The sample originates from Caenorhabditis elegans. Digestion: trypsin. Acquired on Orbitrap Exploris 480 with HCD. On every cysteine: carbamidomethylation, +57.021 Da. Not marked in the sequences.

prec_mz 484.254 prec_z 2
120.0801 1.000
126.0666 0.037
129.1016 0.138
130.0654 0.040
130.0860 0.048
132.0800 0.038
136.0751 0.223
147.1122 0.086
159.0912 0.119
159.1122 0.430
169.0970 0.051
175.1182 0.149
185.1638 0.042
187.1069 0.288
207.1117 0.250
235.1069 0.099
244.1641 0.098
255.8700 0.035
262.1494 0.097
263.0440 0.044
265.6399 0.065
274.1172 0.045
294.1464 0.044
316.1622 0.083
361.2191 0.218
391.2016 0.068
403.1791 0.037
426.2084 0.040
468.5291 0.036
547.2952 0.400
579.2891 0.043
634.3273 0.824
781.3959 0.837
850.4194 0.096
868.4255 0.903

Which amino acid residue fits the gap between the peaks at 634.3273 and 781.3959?
Observed difference: 147.0686. Matching residue: phenylalanine (F). Residue mass: 147.0684.

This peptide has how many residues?
Residue count: 8.

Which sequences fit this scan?
VSFSWVSR 0.99

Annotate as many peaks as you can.
120.0801 -> immonium F | 868.4255 -> y(7) | 781.3959 -> y(6) | 634.3273 -> y(5) | 159.1122 -> a(2) | 547.2952 -> y(4) | 187.1069 -> b(2) | 207.1117 -> internal-SF-CO | 361.2191 -> y(3) | 175.1182 -> y(1) | 159.0912 -> immonium W | 235.1069 -> internal-SF | 262.1494 -> y(2) | 850.4194 -> y(7)-H2O | 316.1622 -> b(3)-H2O | 391.2016 -> y(6) 2+ | 265.6399 -> y(4)-NH3 2+ | 169.0970 -> b(2)-H2O | 274.1172 -> internal-SW | 426.2084 -> y(7)-NH3 2+

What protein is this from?
Similar to Transporter Of divalent Cations (toc-1, Q45EL5), residues 20 to 27.

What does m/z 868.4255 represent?
The ion observed at m/z 868.4255 is y(7). It represents the last 7 residues (SFSWVSR), charge 1+.